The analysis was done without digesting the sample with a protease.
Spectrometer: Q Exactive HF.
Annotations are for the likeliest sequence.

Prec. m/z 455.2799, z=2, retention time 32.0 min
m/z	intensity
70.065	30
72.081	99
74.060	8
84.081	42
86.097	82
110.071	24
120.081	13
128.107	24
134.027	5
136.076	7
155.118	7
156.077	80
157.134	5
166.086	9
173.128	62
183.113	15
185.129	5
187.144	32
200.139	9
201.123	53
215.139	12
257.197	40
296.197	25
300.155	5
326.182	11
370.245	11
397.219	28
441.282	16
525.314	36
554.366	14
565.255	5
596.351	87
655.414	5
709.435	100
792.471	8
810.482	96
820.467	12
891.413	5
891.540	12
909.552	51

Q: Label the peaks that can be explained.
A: 156.077 (y(1)+), 326.182 (y(3)+), 397.219 (y(4)+), 525.314 (y(5)+), 596.351 (y(6)+), 709.435 (y(7)+), 810.482 (y(8)+), 201.123 (b(2)+), 792.471 (y(8)-H2O+), 183.113 (b(2)-H2O+), 296.197 (b(3)-H2O+), 173.128 (a(2)+), 909.552 (parent+), 157.134 (internal IA-CO), 185.129 (internal IA), 187.144 (internal TI-CO), 200.139 (internal AK), 215.139 (internal TI), 370.245 (internal KAGI), 72.081 (imm(V)), 74.060 (imm(T)), 84.081 (imm(K-NH3)), 86.097 (imm(L/I)), 110.071 (imm(H))

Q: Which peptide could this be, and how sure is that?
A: VTIAKAGIH
Assignment confidence: confident, 99%

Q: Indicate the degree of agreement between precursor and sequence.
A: The theoretical value, m/z 455.2795, yields a relative error of +1.0 ppm.

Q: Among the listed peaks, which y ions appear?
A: y1, y3, y4, y5, y6, y7 and y8.

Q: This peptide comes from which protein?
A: DNA replication licensing factor MCM3 (MCM3, P25205, Homo sapiens), residues 431 to 439.

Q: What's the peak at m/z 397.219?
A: The ion at m/z 397.219 is y(4)+, corresponding to the last 4 residues (AGIH), charge 1+.